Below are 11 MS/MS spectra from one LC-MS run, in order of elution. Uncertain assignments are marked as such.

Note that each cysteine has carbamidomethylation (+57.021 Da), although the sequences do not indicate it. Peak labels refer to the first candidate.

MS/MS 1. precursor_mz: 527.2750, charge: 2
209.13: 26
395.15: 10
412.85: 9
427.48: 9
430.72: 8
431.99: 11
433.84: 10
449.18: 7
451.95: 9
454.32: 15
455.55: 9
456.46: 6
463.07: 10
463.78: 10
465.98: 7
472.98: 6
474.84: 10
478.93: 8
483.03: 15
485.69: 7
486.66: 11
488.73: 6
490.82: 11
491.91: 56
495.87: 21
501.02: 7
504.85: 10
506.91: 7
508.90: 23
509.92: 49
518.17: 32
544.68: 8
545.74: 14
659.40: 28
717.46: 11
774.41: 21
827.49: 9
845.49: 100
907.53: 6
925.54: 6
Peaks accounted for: {"659.40": "y5+", "774.41": "y6+", "845.49": "y7+", "491.91": "y8++", "209.13": "b2+", "395.15": "b4+", "907.53": "b8+", "454.32": "b8++", "827.49": "y7-H2O+", "518.17": "p-H2O++"}
Peptide: AHADLRNEK
ID confidence: very likely
PTMs: none
Backbone bonds with an ion: 5 of 8
Stretches of unproven order: L5-E8

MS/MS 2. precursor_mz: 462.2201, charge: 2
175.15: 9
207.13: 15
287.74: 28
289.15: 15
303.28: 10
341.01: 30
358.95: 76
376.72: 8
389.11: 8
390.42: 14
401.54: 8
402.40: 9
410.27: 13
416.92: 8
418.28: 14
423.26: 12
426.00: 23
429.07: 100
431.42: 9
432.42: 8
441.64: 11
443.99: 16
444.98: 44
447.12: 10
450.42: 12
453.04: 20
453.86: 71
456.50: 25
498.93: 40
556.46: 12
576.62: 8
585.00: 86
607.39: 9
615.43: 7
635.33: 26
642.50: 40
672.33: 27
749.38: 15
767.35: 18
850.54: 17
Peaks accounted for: {"175.15": "y1+", "303.28": "y2+", "418.28": "y3+", "767.35": "y6+", "358.95": "b3+", "749.38": "b6+", "341.01": "y5++ or b3-H2O+"}
Peptide: RSDFDQR
ID confidence: likely

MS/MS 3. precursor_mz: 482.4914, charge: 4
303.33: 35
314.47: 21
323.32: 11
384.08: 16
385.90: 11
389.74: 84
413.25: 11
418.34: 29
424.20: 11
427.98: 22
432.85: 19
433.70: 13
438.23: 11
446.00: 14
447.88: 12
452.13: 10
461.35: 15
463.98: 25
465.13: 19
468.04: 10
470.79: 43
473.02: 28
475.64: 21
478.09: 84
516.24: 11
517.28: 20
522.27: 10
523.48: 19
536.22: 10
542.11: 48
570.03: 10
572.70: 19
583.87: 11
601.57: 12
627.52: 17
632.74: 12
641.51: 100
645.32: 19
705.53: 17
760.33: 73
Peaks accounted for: {"645.32": "y5+", "760.33": "y6+", "641.51": "y11++", "418.34": "b3+"}
Peptide: TRCPMVIPPDDLEVER
ID confidence: long shot

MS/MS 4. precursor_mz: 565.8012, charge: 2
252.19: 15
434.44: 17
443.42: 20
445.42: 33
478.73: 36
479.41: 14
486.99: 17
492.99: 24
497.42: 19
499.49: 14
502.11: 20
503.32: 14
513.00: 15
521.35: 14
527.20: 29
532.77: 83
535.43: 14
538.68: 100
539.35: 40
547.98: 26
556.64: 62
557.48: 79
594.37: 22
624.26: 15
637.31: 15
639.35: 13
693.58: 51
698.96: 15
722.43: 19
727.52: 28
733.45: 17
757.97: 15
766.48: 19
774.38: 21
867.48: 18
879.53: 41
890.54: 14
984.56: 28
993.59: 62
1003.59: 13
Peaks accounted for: {"766.48": "y6+", "879.53": "y7+", "993.59": "y8+", "497.42": "y8++", "252.19": "b2+", "479.41": "b4+", "594.37": "b5+", "722.43": "b6+", "443.42": "b7++", "984.56": "b8+", "492.99": "b8++", "867.48": "b7-H2O+", "556.64": "p-H2O++"}
Peptide: HNINDKYVK
ID confidence: near certain
PTMs: none
Backbone bonds with an ion: 8 of 8
Stretches of unproven order: none

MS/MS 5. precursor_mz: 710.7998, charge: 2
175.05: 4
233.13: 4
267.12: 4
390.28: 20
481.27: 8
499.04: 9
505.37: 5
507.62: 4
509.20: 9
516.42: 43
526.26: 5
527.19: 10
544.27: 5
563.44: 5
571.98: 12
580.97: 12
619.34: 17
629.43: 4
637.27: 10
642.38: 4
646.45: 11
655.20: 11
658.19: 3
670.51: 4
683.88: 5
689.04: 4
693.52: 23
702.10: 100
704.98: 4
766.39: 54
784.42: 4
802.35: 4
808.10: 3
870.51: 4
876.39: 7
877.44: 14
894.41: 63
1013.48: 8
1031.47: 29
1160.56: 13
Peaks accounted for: {"175.05": "y1+", "390.28": "y4+", "505.37": "y5+", "619.34": "y6+", "766.39": "y7+", "894.41": "y8+", "1160.56": "y10+", "580.97": "y10++", "646.45": "y11++", "527.19": "b4+", "655.20": "b5+", "802.35": "b6+", "876.39": "y8-H2O+", "877.44": "y8-NH3+", "571.98": "y10-H2O++", "509.20": "b4-H2O+", "637.27": "b5-H2O+", "784.42": "b6-H2O+", "233.13": "a2+", "516.42": "y9++ or b8++", "1031.47": "y9+ or b8+", "702.10": "p-H2O++"}
Peptide: EMEHQFNDSGAR
ID confidence: near certain
PTMs: none
Backbone bonds with an ion: 8 of 11
Stretches of unproven order: E3-H4, S9-A11

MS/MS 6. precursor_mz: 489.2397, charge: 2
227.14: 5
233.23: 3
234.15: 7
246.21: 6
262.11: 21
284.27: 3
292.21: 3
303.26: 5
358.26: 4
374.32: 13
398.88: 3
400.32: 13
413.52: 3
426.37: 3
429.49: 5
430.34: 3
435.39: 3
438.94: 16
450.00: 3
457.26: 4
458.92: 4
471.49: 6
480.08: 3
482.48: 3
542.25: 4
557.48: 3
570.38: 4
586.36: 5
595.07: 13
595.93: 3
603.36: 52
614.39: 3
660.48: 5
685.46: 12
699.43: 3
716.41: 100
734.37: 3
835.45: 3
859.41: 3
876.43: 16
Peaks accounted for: {"246.21": "y2+", "303.26": "y3+", "374.32": "y4+", "603.36": "y6+", "716.41": "y7+", "876.43": "y8+", "438.94": "y8++", "262.11": "b2+", "699.43": "y7-NH3+", "859.41": "y8-NH3+", "234.15": "a2+"}
Peptide: TCINDAGVK
ID confidence: very likely
PTMs: only the fixed ones
Backbone bonds with an ion: 6 of 8
Stretches of unproven order: N4-D5, V8-K9

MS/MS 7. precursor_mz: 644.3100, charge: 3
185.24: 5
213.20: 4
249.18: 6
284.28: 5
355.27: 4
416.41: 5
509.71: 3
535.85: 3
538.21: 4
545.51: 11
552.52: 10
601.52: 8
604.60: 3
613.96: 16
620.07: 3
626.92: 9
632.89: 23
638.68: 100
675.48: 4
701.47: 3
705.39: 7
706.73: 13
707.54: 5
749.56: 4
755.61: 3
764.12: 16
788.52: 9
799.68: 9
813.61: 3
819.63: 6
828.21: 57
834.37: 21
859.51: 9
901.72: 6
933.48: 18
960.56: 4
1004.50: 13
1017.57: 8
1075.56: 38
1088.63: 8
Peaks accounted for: {"416.41": "y3+", "675.48": "y6+", "933.48": "y8+", "545.51": "y9++", "613.96": "y10++", "706.73": "y11++", "764.12": "y12++", "509.71": "y12+++", "799.68": "y13++", "828.21": "y14++", "552.52": "y14+++", "901.72": "y15++", "601.52": "y15+++", "705.39": "b6+", "249.18": "a2+", "638.68": "p-H2O+++"}
Peptide: EFGANWHREESGDKLR
ID confidence: near certain
PTMs: none
Backbone bonds with an ion: 10 of 15
Stretches of unproven order: S11-D13, K14-R16

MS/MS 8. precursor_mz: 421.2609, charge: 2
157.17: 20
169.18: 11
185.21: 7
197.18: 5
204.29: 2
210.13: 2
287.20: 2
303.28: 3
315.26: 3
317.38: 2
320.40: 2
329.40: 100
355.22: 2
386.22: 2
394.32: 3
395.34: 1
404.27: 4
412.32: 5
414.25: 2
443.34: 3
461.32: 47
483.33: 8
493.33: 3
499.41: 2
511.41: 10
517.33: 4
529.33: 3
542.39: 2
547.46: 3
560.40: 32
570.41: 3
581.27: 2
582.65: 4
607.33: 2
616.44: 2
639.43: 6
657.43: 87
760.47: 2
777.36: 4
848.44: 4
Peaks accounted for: {"303.28": "y3+", "404.27": "y4+", "461.32": "y5+", "560.40": "y6+", "657.43": "y7+", "329.40": "y7++", "185.21": "b2+", "443.34": "y5-H2O+", "542.39": "y6-H2O+", "639.43": "y7-H2O+", "157.17": "a2+", "511.41": "a6+", "412.32": "p-H2O++"}
Peptide: ALPVGTGVK
ID confidence: very likely
PTMs: none
Backbone bonds with an ion: 5 of 8
Stretches of unproven order: A1-L2, G7-K9

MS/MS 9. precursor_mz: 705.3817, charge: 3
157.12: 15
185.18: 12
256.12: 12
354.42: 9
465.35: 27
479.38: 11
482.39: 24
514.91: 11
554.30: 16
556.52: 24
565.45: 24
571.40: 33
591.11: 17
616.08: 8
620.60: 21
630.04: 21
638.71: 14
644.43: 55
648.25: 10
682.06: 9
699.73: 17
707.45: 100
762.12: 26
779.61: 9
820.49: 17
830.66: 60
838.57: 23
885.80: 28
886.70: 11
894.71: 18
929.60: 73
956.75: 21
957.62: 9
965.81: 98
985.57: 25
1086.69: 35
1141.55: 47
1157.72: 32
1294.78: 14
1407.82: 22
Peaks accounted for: {"482.39": "y4+", "838.57": "y7+", "985.57": "y8+", "1086.69": "y9+", "1157.72": "y10+", "1294.78": "y11+", "648.25": "y11++", "762.12": "y13++", "830.66": "y14++", "554.30": "y14+++", "894.71": "y15++", "620.60": "y16+++", "965.81": "y17++", "644.43": "y17+++", "682.06": "y18+++", "185.18": "b2+", "256.12": "b3+", "820.49": "b8+", "479.38": "b9++", "514.91": "b10++", "565.45": "b11++", "465.35": "y4-NH3+", "956.75": "y17-H2O++", "556.52": "b11-H2O++", "630.04": "b12-H2O++", "157.12": "a2+ or y1-H2O+", "354.42": "b7++ or y6++", "707.45": "b7+ or y6+", "929.60": "y16++ or a9+", "1407.82": "y12+ or b13+", "699.73": "p-H2O+++"}
Peptide: AIAAQHDLHATFMPKPIPR
ID confidence: near certain
PTMs: none
Backbone bonds with an ion: 12 of 18
Stretches of unproven order: D7-L8, M13-K15, P16-R19

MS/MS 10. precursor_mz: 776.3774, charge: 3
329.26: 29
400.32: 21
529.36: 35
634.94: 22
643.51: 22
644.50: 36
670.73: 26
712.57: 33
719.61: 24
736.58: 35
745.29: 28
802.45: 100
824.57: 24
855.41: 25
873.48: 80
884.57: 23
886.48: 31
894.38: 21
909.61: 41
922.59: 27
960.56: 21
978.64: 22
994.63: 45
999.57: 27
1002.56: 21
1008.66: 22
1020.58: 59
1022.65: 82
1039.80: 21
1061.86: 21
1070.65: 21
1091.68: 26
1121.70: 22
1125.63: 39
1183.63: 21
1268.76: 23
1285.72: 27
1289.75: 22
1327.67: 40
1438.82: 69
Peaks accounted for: no ion series assigned
Peptide: unidentified

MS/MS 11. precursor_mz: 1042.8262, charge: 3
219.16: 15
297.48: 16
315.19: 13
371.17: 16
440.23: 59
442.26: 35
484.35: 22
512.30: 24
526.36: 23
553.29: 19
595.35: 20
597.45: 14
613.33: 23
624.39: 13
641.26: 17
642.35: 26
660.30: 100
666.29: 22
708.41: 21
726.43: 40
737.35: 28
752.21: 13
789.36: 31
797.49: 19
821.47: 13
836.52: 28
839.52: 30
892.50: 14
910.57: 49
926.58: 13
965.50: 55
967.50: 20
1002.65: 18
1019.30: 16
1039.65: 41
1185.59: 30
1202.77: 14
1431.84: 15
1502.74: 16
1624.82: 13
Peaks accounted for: {"219.16": "y2+", "660.30": "y7+", "789.36": "y8+", "1185.59": "y12+", "1624.82": "y17+", "484.35": "b4+", "613.33": "b5+", "726.43": "b6+", "839.52": "b7+", "910.57": "b8+", "1039.65": "b9+", "1202.77": "b10+", "1431.84": "b13+", "1502.74": "b14+", "642.35": "y7-H2O+", "595.35": "b5-H2O+", "708.41": "b6-H2O+", "821.47": "b7-H2O+", "892.50": "b8-H2O+"}
Peptide: EILQELLAEYDGGAPGAVDPEAVEPTAGDAE
ID confidence: very likely
PTMs: none
Backbone bonds with an ion: 13 of 30
Stretches of unproven order: E1-Q4, D11-G13, P15-D19, P20-V23, P25-D29, A30-E31

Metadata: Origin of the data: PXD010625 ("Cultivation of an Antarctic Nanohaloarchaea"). The study cultivates the Antarctic nanohaloarchaeon Candidatus Nanohaloarchaeum antarcticus and shows it depends on the haloarchaeal host Halorubrum lacusprofundi. Proteomics of an enrichment co-culture rich in the nanohaloarchaeon assessed its metabolic pathways and the very large SPEARE protein. Protein from one culture was separated by gel electrophoresis into molecular-weight slices, and each slice was analysed. Sample conditions: run type: fraction series; organism: Candidatus Nanohaloarchaeum antarcticus with Halorubrum lacusprofundi (enrichment co-culture); material: cells (whole cell protein extract); extract: SDS-PAGE gel slice, in-gel trypsin digest; fraction: gel slice 52-95 kDa. Digested with trypsin. Recorded on Orbitrap Fusion Lumos. Low-resolution MS/MS; allow 0.5 m/z on fragment masses.